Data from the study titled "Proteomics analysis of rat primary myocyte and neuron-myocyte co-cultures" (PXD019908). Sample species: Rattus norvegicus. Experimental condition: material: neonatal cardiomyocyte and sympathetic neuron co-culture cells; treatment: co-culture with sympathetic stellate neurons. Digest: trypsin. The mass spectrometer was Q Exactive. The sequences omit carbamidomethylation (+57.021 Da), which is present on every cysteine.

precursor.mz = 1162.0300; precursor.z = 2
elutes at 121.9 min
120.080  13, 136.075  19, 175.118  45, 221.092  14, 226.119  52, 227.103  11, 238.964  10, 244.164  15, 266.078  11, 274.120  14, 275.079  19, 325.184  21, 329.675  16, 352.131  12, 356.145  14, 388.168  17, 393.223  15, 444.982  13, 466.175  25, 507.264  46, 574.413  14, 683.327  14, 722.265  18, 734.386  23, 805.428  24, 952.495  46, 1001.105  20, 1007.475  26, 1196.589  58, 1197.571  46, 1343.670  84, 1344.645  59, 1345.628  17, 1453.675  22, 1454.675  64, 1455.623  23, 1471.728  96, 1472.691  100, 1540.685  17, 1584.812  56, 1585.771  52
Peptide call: YGMNCLIQFEDFANLNAFR, probability 99%
Modifications: only the fixed ones
Molecular formula: C104H151N27O30S2
Calculated mass: 2322.0562 Da
Backbone bonds with an ion: 9 of 18
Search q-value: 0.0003
Protein's organism: Rattus norvegicus
Residues the ladder does not order: Y1-G2, C5-D11, N14-L15, A17-F18
Fragment annotation: 120.080 [imm(F)] | 136.075 [imm(Y)] | 175.118 [y(1)] | 221.092 [b(2)] | 352.131 [b(3)] | 393.223 [y(3)] | 466.175 [b(4)] | 507.264 [y(4)] | 722.265 [b(6)-NH3] | 734.386 [y(6)] | 805.428 [y(7)] | 952.495 [y(8)] | 1453.675 [y(12)-H2O] | 1454.675 [y(12)-NH3]